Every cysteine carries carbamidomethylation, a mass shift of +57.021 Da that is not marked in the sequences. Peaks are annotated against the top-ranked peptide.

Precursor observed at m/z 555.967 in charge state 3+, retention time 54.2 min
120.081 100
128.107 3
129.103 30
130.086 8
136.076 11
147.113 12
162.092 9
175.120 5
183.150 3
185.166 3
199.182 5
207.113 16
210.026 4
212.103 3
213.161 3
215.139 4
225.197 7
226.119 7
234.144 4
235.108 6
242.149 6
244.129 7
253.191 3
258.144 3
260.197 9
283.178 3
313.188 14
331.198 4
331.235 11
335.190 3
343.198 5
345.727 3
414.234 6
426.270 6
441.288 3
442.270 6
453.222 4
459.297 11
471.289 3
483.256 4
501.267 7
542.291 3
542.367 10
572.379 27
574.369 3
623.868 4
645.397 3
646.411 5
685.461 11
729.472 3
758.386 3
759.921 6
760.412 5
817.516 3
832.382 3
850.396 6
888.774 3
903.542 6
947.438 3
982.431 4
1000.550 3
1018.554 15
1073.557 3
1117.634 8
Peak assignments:
147.113	y1+
260.197	y2+
331.235	y3+
459.297	y4+
572.379	y5+
685.461	y6+
903.542	y8+
1018.554	y9+
1117.634	y10+
759.921	y14++
235.108	b2+
850.396	b8+
129.103	y1-H2O+
130.086	y1-NH3+
442.270	y4-NH3+
1000.550	y9-H2O+
501.267	y9-NH3++
832.382	b8-H2O+
207.113	a2+
242.149	IQ internal
244.129	DK internal
313.188	IQA internal
343.198	DKV internal
414.234	ADKV internal
426.270	IIQA internal
120.081	imm F
Top candidate: FSADKVDSMIIQAIK, 0.99
Modified residues: none
Chemical formula: C74H124N18O23S
Bond coverage: 12 of 14
From protein: Nucleolar protein 58 (FUG_LOCUS562325, A0A4E9ELD3)
Residues: 188-202
Organism: Gibberella zeae
Observed mass: 1664.879 Da
Residues whose order the peaks leave open: A3-K5

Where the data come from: The sample was taken from Fusarium graminearum. The study characterises heat shock-induced stress granule-like structures in the wheat pathogen Fusarium graminearum, using purification followed by RNA-seq and proteomics. Proteins in the stress granule-enriched fraction were compared with whole-cell lysate under heat shock to find putative stress granule components, such as the mRNA export factor FgYra1. Recorded for this sample: extract: stress granule-enriched fraction. Enzyme used for proteolysis: trypsin. Recorded on Q Exactive.